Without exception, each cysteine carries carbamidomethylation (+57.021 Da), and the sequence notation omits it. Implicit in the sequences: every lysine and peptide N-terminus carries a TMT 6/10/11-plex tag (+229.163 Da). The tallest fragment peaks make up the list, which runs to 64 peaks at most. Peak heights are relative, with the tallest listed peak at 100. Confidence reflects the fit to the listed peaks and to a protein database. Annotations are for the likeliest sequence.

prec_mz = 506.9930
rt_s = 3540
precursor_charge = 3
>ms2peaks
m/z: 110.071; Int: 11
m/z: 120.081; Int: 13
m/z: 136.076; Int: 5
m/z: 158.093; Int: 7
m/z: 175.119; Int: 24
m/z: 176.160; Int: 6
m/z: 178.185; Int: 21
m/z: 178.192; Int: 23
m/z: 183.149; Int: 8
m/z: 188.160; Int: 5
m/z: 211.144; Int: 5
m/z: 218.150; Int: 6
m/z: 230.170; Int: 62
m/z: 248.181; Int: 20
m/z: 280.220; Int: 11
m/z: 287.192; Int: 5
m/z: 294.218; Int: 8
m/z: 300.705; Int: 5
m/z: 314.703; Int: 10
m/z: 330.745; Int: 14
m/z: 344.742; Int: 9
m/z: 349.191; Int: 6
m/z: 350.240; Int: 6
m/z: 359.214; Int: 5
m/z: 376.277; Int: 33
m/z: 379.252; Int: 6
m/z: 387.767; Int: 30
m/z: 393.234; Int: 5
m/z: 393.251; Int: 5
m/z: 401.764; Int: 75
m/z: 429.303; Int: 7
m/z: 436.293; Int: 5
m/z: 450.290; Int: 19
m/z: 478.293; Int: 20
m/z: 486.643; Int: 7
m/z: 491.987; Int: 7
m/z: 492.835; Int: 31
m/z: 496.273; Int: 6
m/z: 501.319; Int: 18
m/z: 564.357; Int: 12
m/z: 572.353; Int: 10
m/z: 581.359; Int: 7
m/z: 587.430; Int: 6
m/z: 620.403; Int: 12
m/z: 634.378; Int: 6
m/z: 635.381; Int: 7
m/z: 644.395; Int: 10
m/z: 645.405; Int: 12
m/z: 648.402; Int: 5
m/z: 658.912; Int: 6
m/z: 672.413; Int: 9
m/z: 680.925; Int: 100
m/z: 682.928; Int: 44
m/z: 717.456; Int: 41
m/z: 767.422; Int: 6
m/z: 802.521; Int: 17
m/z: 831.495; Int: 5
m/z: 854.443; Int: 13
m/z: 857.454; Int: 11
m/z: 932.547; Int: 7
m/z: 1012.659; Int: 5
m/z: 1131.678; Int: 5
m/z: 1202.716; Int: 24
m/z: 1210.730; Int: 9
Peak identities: y(1)+ = 376.277 | y(3)+ = 620.403 | y(4)+ = 717.456 | y(5)+ = 831.495 | y(6)+ = 932.547 | b(1)+ = 587.430 | b(1)++ = 294.218 | b(2)++ = 344.742 | b(3)+ = 802.521 | b(3)++ = 401.764 | b(4)++ = 450.290 | b(5)+ = 1012.659 | b(6)++ = 572.353 | b(3)-NH3++ = 393.251 | precursor-NH3+++ = 501.319 | cleaved tag = 230.170
Best match: KTNPLMK
ID confidence: 99%
Not ruled out: none found
Formula: C60[13C]12H126N13[15N]3O16S; Monoisotopic mass: 1517.9572 Da; Mass error: -0.0 ppm; Share of listed intensity explained: 35%; Bond coverage: 6 of 6; Protein's organism: Homo sapiens; Observed mass: 1517.957 Da; Order taken from the database: none

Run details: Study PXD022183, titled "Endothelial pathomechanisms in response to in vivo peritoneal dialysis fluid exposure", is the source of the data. The origin of the sample is Homo sapiens. For digestion, trypsin was used. Precursors were fragmented using HCD; instrument: Q Exactive.